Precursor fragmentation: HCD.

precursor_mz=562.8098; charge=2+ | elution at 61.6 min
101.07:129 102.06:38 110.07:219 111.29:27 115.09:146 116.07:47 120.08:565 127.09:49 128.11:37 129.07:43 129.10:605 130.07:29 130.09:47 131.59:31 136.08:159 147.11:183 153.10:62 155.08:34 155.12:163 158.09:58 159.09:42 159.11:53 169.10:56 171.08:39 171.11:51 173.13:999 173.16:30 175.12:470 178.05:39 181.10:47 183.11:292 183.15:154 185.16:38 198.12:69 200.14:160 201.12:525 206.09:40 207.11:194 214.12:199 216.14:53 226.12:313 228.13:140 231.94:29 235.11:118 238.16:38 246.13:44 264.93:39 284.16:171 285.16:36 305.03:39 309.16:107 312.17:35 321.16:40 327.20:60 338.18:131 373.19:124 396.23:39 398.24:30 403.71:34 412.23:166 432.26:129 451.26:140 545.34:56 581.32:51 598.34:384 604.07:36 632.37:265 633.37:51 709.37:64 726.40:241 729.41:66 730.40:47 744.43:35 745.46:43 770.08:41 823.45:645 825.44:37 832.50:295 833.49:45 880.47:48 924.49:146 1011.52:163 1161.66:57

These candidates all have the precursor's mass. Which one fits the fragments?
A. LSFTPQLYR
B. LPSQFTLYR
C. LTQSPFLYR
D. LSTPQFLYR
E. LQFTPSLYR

Final answer: D, LSTPQFLYR. Matching the b and y ions to the spectrum gives 6 for A, 4 for B, 5 for C, 10 for D and 4 for E.

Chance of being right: 99%
Fragment annotation:
175.12 y1
338.18 y2
451.26 y3
598.34 y4
726.40 y5
823.45 y6
412.23 y6²⁺
924.49 y7
1011.52 y8
201.12 b2
158.09 y1-NH3
321.16 y2-NH3
581.32 y4-NH3
709.37 y5-NH3
403.71 y6-NH3²⁺
183.11 b2-H2O
284.16 b3-H2O
173.13 a2
198.12 int(PQ-CO)
226.12 int(PQ)
373.19 int(PQF)
101.07 imm Q
120.08 imm F
136.08 imm Y